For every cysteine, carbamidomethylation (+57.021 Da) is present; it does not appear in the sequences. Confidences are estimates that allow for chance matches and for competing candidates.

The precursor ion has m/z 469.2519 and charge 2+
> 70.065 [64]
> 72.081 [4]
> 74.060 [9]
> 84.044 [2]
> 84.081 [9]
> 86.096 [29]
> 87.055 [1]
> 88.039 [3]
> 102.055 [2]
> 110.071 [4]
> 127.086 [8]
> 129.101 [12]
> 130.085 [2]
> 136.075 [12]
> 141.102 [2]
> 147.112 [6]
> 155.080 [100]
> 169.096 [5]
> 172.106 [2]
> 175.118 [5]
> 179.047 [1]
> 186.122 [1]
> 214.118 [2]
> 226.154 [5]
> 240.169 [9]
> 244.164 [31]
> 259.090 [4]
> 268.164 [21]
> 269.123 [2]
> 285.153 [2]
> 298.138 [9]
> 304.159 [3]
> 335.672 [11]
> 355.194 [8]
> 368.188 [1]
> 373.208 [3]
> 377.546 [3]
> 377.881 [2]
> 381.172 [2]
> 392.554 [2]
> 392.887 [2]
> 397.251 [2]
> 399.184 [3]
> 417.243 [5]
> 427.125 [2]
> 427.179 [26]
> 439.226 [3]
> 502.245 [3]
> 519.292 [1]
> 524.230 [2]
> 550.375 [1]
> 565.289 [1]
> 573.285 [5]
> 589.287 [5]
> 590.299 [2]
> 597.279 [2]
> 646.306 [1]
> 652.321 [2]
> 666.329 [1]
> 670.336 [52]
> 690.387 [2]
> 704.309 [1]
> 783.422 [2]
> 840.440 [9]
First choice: PGLPAEEPK - 0.99
Modified residues: none
Elemental formula: C42H68N10O14
Mass error: -2.6 ppm
Protein: Multifunctional protein CAD (CAD, P27708)
Protein's organism: Homo sapiens
Measured neutral mass: 936.489 Da
Order not shown by the fragments: none
Assignments: 155.080 = b2, 70.065 = imm(P), 670.336 = y6, 244.164 = y2, 86.096 = imm(L/I), 427.179 = int. PAEE, 268.164 = b3, 129.101 = y1-H2O, 335.672 = y6++, 84.081 = imm(K-NH3), 240.169 = a3, 298.138 = int. PAE, 840.440 = y8, 127.086 = a2, 355.194 = y3-H2O, 147.112 = y1, 169.096 = int. PA, 573.285 = y5, 226.154 = y2-H2O, 259.090 = int. EE, 502.245 = y4, 373.208 = y3, 783.422 = y7, 84.044 = imm(E-H2O), 130.085 = y1-NH3, 141.102 = int. PA-CO, 102.055 = imm(E), 652.321 = y6-H2O, 524.230 = int. PAEEP, 565.289 = b6

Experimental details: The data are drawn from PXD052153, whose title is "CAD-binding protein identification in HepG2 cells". Source species: Homo sapiens. The sample: strain: HepG2; material: cell lysate; genotype: stable expression of FLAG-tagged CAD; treatment: pull-down with bait FLAG-CAD; extract: anti-FLAG M2 affinity purification, on-bead tryptic digest. The digestion used trypsin. The instrument in this experiment was Q Exactive; ions were fragmented by HCD.